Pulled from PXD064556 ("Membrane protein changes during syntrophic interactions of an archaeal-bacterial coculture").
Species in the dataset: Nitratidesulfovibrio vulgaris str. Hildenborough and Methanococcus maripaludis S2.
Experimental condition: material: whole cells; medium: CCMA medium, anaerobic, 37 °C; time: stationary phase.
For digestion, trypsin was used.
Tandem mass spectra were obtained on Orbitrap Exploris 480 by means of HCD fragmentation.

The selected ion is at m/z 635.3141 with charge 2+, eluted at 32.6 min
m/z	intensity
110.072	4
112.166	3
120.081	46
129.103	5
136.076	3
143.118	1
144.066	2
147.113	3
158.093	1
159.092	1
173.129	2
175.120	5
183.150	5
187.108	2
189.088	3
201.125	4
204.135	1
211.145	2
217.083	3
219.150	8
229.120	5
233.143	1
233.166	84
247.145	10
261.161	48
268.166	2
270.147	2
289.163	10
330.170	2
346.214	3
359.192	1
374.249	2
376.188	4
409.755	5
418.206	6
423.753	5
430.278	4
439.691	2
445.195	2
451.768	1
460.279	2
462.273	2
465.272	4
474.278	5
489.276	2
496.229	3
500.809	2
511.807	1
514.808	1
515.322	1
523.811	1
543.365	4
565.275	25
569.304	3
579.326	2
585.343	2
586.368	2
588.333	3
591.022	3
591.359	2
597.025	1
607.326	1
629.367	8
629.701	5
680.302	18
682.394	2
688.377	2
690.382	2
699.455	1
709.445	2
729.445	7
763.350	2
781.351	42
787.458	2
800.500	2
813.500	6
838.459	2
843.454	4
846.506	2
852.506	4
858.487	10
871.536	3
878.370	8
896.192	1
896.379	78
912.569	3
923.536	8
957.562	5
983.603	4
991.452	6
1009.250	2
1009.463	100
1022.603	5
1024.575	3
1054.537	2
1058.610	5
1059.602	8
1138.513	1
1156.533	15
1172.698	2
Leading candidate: LFLDTDFEGGR [99%]
Mods: none
Mass error: +7.8 ppm
Explained intensity: 70%
Backbone bonds with an ion: 9 of 10
Protein: Ribose 5-phosphate isomerase, putative (DVU_1580, Q72BQ4)
Position in protein: 123-133
Order not fixed by the main ion series: none
Fragment assignments: 120.08 (F immonium), 158.09 (y1-NH3), 175.12 (y1), 189.09 (int. DT-CO), 201.13 (int. LD-CO), 217.08 (int. DT), 229.12 (int. LD), 233.17 (a2), 261.16 (b2), 289.16 (y3), 330.17 (int. LDT), 374.25 (b3), 376.19 (int. FLD), 418.21 (y4), 439.69 (y8-H2O^2), 445.20 (int. LDTD), 489.28 (b4), 496.23 (y9-H2O^2), 565.28 (y5), 680.30 (y6), 781.35 (y7), 878.37 (y8-H2O), 896.38 (y8), 991.45 (y9-H2O), 1009.46 (y9), 1138.51 (y10-H2O), 1156.53 (y10)
Likely interfering peptide: DKRPVLHTVEWLAALR (3+), giving 430.28 (y4), 543.37 (y5), 729.45 (y6), 858.49 (y7), 957.56 (y8), 1058.61 (y9)